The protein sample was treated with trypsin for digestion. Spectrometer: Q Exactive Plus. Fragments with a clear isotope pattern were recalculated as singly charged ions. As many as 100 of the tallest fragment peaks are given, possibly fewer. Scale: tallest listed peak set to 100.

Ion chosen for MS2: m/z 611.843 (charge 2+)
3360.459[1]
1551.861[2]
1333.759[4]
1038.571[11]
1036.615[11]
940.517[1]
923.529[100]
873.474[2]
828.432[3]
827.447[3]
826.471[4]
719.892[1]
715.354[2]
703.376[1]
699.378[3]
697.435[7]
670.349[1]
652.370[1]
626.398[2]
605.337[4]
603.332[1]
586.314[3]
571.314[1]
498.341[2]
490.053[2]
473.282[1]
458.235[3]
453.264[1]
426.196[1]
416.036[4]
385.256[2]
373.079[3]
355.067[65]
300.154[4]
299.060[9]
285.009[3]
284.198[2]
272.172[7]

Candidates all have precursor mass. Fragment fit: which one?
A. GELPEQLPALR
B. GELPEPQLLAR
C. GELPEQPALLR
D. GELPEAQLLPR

D - GELPEAQLLPR. The counts of b and y ions that match are 5 for A, 5 for B, 5 for C and 9 for D.

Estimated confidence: 0.99
Labelled peaks:
* 923.53 = y8
* 1036.62 = y9
* 272.17 = y2
* 697.44 = y6
* 826.47 = y7
* 300.15 = b3
* 498.34 = y4
* 626.40 = y5
* 385.26 = y3
* 652.37 = int. PEAQLL
* 453.26 = y8-H2O++
* 426.20 = int. PEAQ
* 603.33 = p-NH3++